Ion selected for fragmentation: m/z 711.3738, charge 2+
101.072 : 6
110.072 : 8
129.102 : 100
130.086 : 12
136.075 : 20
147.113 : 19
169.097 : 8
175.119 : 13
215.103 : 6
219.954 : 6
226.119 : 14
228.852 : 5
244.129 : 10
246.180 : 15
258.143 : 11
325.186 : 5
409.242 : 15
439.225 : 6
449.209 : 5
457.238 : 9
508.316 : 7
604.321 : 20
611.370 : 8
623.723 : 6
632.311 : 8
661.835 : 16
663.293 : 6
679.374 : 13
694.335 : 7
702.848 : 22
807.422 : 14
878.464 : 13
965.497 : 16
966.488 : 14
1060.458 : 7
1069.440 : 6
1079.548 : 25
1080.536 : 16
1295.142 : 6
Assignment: VDKNSAQGNVYVK (99%)
Elemental formula: C61H100N18O21
Calculated monoisotopic mass: 1420.7310 Da
Precursor mass error: +1.4 ppm
Share of listed intensity explained: 72%
Bonds covered: 11 of 12
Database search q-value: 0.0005
Neutral mass: 1420.733 Da
Residues whose order the peaks leave open: G8-N9
Annotated peaks: y1-H2O (129.102); y10 (1079.548); prec-NH3++ (702.848); y11++ (604.321); Imm-Y (136.075); y1 (147.113); y12++ (661.835); y9 (965.497); y3 (409.242); y2 (246.180); y7 (807.422); y8 (878.464); y6 (679.374); y1-NH3 (130.086); int DK (244.129); b4 (457.238); y4 (508.316); b4-H2O (439.225); Imm-Q (101.072); b2 (215.103); b3-H2O (325.186); b9-NH3++ (449.209)

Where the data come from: The study's record names Homo sapiens and Mus musculus. Digestion protease: trypsin. The instrument was Q Exactive.